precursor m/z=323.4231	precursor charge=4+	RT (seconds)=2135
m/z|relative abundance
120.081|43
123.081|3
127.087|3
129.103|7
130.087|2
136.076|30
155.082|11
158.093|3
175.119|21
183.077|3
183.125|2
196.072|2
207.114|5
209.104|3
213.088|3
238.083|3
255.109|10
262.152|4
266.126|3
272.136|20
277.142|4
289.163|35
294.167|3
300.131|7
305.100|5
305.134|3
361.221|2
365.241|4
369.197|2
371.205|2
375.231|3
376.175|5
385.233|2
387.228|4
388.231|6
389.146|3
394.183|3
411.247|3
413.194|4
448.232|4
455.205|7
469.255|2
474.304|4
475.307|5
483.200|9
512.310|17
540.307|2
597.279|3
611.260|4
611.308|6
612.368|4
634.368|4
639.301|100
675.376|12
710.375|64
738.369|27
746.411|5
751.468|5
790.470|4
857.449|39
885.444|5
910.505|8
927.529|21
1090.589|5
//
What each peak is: y1 = 175.119; y2 = 289.163; y3 = 388.231; y5 = 634.368; y6 = 790.470; y7 = 927.529; y8 = 1090.589; y1-17 = 158.093; y2-17 = 272.136; y3-17 = 371.205; y6-17^2+ = 387.228; y7-17 = 910.505; b2-18 = 183.077; b4-18 = 483.200; b5-18 = 639.301; b6-18 = 738.369; b7-18 = 885.444; internal HR = 294.167; internal HRVF = 540.307; imm F = 120.081; imm Y = 136.076
Hits:
1. EAYHRVFVNR, probability 99%
Modified residues: none; Calculated mass: 1289.6629 Da; Precursor error: +0.3 ppm; Share of listed intensity explained: 55%

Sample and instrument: Source organism: Homo sapiens. The sample: material: lung tumor tissue; clinical group: non-small cell lung carcinoma; extract: MHC class I immunoprecipitation (W6/32), eluted peptides. Data were acquired on peptides that had not been treated with a protease. Analysis was carried out on orbitrap.